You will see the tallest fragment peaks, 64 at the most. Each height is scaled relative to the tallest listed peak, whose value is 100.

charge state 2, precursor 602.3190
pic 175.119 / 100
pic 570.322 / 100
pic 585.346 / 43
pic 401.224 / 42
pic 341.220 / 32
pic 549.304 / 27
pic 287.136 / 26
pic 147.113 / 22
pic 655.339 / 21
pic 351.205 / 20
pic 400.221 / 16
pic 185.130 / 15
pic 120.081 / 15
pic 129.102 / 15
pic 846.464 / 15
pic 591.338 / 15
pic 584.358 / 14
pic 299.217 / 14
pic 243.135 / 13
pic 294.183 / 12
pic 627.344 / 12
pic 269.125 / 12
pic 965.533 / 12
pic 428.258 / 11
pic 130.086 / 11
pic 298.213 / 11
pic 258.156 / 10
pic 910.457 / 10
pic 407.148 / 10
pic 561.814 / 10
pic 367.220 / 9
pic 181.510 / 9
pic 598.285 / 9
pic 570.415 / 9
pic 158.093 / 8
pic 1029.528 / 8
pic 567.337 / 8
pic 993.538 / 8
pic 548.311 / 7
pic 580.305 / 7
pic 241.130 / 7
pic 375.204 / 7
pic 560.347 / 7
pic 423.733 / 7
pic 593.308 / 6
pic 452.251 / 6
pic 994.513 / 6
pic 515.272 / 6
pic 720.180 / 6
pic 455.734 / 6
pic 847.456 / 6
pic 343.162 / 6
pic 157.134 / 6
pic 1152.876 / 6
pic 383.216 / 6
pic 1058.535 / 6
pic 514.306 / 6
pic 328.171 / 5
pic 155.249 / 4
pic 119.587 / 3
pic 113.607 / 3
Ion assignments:
- 147.11: y1 +K
- 294.18: y2 +F
- 351.21: y3 +G
- 452.25: y4 +T
- 549.30: y5 +P
- 258.16: b2 +TR
- 655.34: b5 +HM(+15.99)L
- 328.17: b5++
- 910.46: b8 +PTG
- 455.73: b8++
- 129.10: y1-H2O
- 130.09: y1-NH3
- 241.13: b2-NH3
- 591.34: b5-CH4SO
- 846.46: b8-CH4SO
- 367.22: a3
- 627.34: a5
- 570.32: precursor-CH4SO++
- 593.31: precursor-H2O++
- 120.08: imm. F
Match: TRHM(+15.99)LPTGFK - 99%
Formula: C53H86N16O14S; Error: +0.4 ppm; Intensity explained: 39%; Bond coverage: 6 of 9; Precursor neutral mass: 1202.623 Da; Residues whose order the peaks leave open: T1-R2, H3-L5

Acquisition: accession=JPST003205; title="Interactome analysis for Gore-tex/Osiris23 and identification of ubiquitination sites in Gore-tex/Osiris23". Organism of origin: Drosophila melanogaster. S2 cells transfected with HA- or Flag-tagged Gox; RIPA lysis; immunoprecipitation with antibody magnetic beads; digestion; nanoLC C18 with LTQ-Orbitrap Velos Pro (CID, experiment 1) or Orbitrap Eclipse with Aurora column (HCD, experiments 2-3), data-dependent. Conditions of this sample: strain: Schneider 2 (S2) cells; material: cultured cells; medium: Sf-900II serum-free medium. Digest: trypsin.